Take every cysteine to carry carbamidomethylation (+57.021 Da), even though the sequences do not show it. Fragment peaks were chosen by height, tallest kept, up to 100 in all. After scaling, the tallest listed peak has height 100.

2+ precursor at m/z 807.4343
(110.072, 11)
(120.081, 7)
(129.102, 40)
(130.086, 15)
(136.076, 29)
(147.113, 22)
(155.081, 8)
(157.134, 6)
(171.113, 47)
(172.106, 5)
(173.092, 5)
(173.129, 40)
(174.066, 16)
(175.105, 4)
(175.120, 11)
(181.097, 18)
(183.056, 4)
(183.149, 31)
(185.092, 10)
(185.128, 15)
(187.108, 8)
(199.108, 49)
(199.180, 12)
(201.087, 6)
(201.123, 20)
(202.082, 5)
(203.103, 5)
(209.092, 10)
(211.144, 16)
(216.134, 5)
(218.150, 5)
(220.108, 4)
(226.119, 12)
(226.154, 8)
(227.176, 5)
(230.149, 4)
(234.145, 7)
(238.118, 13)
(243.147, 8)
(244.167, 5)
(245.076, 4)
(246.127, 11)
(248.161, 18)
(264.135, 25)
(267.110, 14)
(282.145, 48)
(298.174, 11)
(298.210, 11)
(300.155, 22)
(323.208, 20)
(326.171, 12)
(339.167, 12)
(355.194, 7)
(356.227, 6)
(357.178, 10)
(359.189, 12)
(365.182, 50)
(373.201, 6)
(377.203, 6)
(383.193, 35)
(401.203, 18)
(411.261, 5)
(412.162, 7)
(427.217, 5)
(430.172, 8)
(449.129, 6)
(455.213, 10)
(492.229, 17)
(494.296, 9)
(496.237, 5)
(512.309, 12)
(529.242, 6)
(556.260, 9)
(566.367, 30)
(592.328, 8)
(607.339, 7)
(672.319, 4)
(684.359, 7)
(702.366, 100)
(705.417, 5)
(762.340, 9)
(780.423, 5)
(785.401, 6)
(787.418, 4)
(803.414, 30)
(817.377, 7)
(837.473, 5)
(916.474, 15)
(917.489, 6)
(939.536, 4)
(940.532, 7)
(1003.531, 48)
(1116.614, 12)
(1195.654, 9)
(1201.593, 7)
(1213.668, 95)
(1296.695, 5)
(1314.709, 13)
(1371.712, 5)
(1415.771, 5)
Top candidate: TPTTPISLTPIDETK
Conf.: confident
Runners-up: none close
PTMs: none
Error: -1.2 ppm
Share of listed intensity explained: 61%
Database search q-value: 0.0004
Stretches of unproven order: T1-P2, S7-L8, P10-I11
Fragment matches: y1-H2O = 129.102, y1-NH3 = 130.086, y1 = 147.113, a2 = 171.113, int(IS-CO) = 173.129, b2-H2O = 181.097, int(PI-CO) = 183.149, int(TT-H2O) = 185.092, b2 = 199.108, int(IS) = 201.123, int(TT) = 203.103, int(PI) = 211.144, y2-H2O = 230.149, int(DE) = 245.076, y2 = 248.161, b3-H2O = 282.145, int(PIS) = 298.174, b3 = 300.155, int(PID) = 326.171, y3-H2O = 359.189, y3 = 377.203, b4-H2O = 383.193, b4 = 401.203, int(PISL) = 411.261, int(TPID) = 427.217, int(PIDE) = 455.213, y4 = 492.229, int(PISLT) = 512.309, int(PIDET) = 556.260, y11^2 = 607.339, y6-H2O = 684.359, y6 = 702.366, y7-H2O = 785.401, y7 = 803.414, y9 = 1003.531, y10 = 1116.614, y11-H2O = 1195.654, y11 = 1213.668, y12-H2O = 1296.695, y12 = 1314.709, y13 = 1415.771

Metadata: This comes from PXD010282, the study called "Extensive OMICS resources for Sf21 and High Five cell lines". Organisms in this study: Spodoptera frugiperda and Trichoplusia ni. Experimental condition: strain: Sf21; material: cells; extract: tryptic peptides, high pH reversed-phase prefractionated; method: MaxQuant Andromeda peak list, HCD FTMS. enzyme=trypsin. These are deconvoluted peaks, so an ion of higher charge, the precursor included, can appear at its 1+ m/z.